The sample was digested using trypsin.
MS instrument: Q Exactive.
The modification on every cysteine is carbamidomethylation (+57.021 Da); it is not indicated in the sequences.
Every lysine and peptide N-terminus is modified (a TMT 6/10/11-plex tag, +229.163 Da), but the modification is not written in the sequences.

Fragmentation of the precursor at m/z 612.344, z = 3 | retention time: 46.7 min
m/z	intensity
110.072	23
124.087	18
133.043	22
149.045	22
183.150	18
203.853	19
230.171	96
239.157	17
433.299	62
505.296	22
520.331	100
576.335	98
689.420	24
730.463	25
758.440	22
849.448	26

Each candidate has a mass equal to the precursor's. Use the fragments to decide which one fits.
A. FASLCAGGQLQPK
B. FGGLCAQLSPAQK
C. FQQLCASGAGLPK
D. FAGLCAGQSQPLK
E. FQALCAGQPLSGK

E
Match counts for b and y ions: 0 for A, 0 for B, 1 for C, 2 for D and 7 for E.

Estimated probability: 99%
Fragment annotation:
433.30 → y2
520.33 → y3
730.46 → y5
505.30 → b2
576.34 → b3
689.42 → b4
849.45 → b5
133.04 → immonium C(cam)
230.17 → whole tag